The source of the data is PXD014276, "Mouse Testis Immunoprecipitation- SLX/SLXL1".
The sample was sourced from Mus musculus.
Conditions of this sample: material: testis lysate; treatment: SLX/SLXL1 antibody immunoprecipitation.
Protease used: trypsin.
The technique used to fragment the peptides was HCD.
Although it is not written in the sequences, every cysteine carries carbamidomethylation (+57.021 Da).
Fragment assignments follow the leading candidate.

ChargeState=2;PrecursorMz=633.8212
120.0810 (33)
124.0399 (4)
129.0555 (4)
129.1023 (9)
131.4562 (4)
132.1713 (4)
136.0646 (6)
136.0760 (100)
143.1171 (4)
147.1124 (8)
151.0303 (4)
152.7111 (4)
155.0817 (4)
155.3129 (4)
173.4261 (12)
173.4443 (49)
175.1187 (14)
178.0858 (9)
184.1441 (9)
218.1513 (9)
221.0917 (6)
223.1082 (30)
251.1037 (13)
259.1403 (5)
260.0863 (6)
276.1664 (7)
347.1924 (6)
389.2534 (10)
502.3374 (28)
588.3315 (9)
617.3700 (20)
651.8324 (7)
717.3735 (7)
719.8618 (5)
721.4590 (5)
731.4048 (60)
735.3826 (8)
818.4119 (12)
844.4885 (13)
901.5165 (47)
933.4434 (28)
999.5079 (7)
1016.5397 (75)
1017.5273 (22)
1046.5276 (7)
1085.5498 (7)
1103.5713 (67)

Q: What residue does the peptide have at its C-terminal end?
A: R = arginine.

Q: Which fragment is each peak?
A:
y1: 175.1187
y2: 276.1664
y3: 389.2534
y4: 502.3374
y5: 617.3700
y6: 731.4048
y7: 844.4885
y8: 901.5165
y9: 1016.5397
y10: 1103.5713
b2: 251.1037
y2-NH3: 259.1403
y9-NH3: 999.5079
y10-H2O: 1085.5498
a2: 223.1082
int. SDG: 260.0863
immonium Y: 136.0760

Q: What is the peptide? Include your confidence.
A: YSDGLNDLITR
Estimated confidence: firm
Alternatives: nothing close

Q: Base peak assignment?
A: Peak at m/z 136.0760, assigned immonium Y: the immonium ion of tyrosine.

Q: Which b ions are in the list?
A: b2.

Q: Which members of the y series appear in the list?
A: y1, y2, y3, y4, y5, y6, y7, y8, y9 and y10.

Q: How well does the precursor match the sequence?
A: theoretical_mz=633.8199; error=+2.1 ppm.